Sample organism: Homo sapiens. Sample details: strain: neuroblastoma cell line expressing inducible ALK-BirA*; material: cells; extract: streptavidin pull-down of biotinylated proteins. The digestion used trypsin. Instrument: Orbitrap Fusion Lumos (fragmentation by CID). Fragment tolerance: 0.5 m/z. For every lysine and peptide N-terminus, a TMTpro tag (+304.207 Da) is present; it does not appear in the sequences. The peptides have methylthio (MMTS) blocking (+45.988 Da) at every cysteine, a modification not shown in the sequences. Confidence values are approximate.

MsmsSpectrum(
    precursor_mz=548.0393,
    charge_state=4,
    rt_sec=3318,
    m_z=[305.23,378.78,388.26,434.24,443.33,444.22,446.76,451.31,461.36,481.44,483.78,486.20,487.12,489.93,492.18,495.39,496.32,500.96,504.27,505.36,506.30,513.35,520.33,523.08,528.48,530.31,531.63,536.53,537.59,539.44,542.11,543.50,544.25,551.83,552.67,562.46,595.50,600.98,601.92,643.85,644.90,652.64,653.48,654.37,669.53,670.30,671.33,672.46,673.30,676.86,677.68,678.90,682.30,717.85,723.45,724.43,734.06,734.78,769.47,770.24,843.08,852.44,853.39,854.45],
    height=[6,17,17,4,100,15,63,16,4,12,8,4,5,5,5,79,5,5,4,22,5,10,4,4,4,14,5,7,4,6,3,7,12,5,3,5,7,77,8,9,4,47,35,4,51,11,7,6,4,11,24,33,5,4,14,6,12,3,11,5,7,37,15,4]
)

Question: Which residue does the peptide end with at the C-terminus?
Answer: That is arginine (R).

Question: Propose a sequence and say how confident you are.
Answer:
#1 TVFAEHISDECKR | 99%

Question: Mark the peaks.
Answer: 378.78 = y3++ | 443.33 = y4++ | 544.25 = y6++ | 600.98 = y7++ | 669.53 = y8++ | 446.76 = y8+++ | 734.06 = y9++ | 769.47 = y10++ | 513.35 = y10+++ | 843.08 = y11++ | 505.36 = b2 | 723.45 = b4 | 852.44 = b5 | 495.39 = b6++ | 643.85 = b9-H2O++ | 652.64 = b9++ or b3 | 506.30 = b2 isotope | 724.43 = b4 isotope | 853.39 = b5 isotope

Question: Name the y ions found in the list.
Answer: y3, y4, y6, y7, y8, y9, y10 and y11.